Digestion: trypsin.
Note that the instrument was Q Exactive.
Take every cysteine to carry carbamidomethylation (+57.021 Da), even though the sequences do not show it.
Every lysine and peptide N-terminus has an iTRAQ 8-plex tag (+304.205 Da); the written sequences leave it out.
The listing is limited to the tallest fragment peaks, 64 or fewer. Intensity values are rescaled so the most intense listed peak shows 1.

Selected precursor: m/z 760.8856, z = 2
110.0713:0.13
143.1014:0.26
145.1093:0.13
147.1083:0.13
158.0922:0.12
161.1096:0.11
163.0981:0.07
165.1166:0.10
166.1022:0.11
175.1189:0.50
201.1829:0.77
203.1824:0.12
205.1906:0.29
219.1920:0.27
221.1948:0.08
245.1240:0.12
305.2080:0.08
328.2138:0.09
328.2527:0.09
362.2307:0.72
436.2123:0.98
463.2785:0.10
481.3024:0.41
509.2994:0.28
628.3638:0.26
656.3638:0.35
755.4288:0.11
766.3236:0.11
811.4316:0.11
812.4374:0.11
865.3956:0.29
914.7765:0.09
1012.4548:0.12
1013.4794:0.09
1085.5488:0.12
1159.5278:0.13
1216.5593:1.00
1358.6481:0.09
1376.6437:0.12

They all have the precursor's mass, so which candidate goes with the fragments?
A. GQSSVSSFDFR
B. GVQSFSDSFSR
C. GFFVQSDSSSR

C - GFFVQSDSSSR. Matched b and y ion counts: 3 for A, 3 for B and 11 for C.

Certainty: confident
Peak assignments:
m/z 158.0922: y1-NH3+
m/z 175.1189: y1+
m/z 245.1240: y2-NH3+
m/z 305.2080: cleaved tag
m/z 362.2307: b1+
m/z 436.2123: y4+
m/z 481.3024: a2+
m/z 509.2994: b2+
m/z 628.3638: a3+
m/z 656.3638: b3+
m/z 755.4288: b4+
m/z 766.3236: y7+
m/z 865.3956: y8+
m/z 1012.4548: y9+
m/z 1085.5488: b7+
m/z 1159.5278: y10+